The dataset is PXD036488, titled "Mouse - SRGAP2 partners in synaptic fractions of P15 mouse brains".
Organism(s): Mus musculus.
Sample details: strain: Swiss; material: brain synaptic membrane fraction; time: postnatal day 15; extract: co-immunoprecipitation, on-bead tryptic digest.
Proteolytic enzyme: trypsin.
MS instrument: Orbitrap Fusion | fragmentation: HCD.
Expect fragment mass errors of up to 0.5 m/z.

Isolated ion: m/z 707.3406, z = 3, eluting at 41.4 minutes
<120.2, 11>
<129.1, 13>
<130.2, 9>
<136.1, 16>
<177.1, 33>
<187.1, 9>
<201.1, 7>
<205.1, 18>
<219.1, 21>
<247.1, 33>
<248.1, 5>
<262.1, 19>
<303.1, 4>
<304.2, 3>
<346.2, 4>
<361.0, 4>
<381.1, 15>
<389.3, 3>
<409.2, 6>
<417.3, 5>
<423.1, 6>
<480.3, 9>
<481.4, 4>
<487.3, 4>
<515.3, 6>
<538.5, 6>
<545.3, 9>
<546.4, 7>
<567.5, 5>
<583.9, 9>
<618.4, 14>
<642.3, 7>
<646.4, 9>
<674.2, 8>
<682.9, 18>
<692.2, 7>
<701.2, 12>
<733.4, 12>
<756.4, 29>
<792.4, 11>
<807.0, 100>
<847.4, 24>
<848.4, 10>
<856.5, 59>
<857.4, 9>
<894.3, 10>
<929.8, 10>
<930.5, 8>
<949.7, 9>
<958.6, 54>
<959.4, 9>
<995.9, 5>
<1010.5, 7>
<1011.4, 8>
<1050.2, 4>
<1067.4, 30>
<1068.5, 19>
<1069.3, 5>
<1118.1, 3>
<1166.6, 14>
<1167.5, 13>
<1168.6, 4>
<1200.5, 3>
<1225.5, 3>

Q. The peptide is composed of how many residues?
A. Its length is 19 residues.

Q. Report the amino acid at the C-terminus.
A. That is lysine (K).

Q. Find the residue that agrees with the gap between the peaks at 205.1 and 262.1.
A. Measured gap 57.0 versus residue mass 57.0: a match to glycine (G).

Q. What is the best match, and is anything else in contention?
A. GFGFVTFETSSDADRAREK - 99%

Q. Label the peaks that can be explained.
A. 618.4 is y11^2, 682.9 is y12^2, 807.0 is y14^2, 538.5 is y14^3, 856.5 is y15^2, 929.8 is y16^2, 958.6 is y17^2, 205.1 is b2, 262.1 is b3, 409.2 is b4, 129.1 is y1-H2O, 642.3 is y5-NH3, 515.3 is y9-H2O^2, 187.1 is b2-H2O, 177.1 is a2, 480.3 is a5, 756.4 is b7 or y13^2, 120.2 is F immonium